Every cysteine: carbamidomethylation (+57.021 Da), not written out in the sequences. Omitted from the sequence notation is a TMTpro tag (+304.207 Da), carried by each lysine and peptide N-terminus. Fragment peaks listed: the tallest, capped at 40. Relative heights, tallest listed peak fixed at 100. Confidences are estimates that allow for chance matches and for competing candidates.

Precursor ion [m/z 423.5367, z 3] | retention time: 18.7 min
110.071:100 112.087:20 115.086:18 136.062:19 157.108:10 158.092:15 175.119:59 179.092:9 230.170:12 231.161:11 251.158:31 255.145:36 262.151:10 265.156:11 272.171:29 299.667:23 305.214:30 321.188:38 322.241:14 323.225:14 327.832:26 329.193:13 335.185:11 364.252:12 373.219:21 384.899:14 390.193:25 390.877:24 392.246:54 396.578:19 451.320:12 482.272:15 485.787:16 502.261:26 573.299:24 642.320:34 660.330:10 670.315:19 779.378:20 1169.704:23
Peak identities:
- 110.071: imm(H)
- 112.087: imm(R-NH3)
- 157.108: y1-H2O
- 158.092: y1-NH3
- 175.119: y1
- 255.145: y2-NH3
- 265.156: b2++
- 272.171: y2
- 299.667: b3-H3PO4++
- 305.214: cleaved tag
- 335.185: b4-H3PO4++
- 364.252: a1
- 373.219: y3
- 390.193: y7-H3PO4++
- 390.877: prec-H3PO4+++
- 392.246: b1
- 502.261: y4
- 573.299: y5
- 642.320: y6-H3PO4
- 779.378: y7-H3PO4
Peptide call: SHS(+79.97)AETPR
Certainty: secure, 99%
Other candidates: none
Chemical formula: C43[13C]7H83N14[15N]2O20P
Calculated mass: 1267.5883 Da
Matched intensity: 63%
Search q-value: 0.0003
Species: Mus musculus

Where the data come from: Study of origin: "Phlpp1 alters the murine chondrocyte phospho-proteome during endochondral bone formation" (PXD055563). organism=Mus musculus. The sample: material: chondrocytes; extract: phosphopeptide enriched (Fe-NTA); fraction: 04. The enzyme used for digestion was trypsin. The instrument in this experiment was Orbitrap Fusion Lumos.